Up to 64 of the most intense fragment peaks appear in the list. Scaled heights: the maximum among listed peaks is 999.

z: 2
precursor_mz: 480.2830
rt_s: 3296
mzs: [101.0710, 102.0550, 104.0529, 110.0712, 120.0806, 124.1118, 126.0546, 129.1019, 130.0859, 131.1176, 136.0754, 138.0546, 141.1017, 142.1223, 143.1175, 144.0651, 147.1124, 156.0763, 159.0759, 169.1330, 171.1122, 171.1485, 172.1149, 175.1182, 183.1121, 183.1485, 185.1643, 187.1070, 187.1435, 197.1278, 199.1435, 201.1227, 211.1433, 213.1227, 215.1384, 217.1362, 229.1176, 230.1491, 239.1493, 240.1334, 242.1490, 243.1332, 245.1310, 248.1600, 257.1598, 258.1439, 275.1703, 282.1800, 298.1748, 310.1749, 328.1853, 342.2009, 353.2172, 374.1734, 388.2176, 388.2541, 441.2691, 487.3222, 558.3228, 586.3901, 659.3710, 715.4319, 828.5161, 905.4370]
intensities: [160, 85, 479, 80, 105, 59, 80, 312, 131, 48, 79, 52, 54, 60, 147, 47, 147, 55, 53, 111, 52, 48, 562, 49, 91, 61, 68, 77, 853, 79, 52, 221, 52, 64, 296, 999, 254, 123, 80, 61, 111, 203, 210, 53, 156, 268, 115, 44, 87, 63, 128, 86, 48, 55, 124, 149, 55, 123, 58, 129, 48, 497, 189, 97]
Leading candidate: MLEVVIQK
Confidence: 99%
Other possibilities: none found
Elemental formula: C43H78N10O12S
Calculated monoisotopic mass: 958.5521 Da
Explained intensity: 47%
Backbone bonds with an ion: 7 of 7
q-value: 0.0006
Species: Brugia malayi
Precursor neutral mass: 958.551 Da
Residues whose order the peaks leave open: none
Explained peaks:
101.0710	Q immonium
102.0550	E immonium
104.0529	M immonium
129.1019	y1-H2O
130.0859	y1-NH3
147.1124	y1
217.1362	a2
245.1310	b2
257.1598	y2-H2O
258.1439	y2-NH3
275.1703	y2
310.1749	internal EVV-H2O
328.1853	internal EVV
342.2009	internal LEV
374.1734	b3
388.2541	y3
441.2691	internal LEVV
487.3222	y4
586.3901	y5
715.4319	y6
828.5161	y7

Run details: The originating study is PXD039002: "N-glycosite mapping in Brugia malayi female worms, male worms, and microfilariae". The sample derives from Brugia malayi. Sample conditions: material: microfilariae; time: microfilariae; treatment: PNGase F deglycosylation in 18O water; extract: total tryptic peptides (no enrichment). The peptides result from digestion with trypsin. Fragment spectra were generated by HCD and measured on Q Exactive.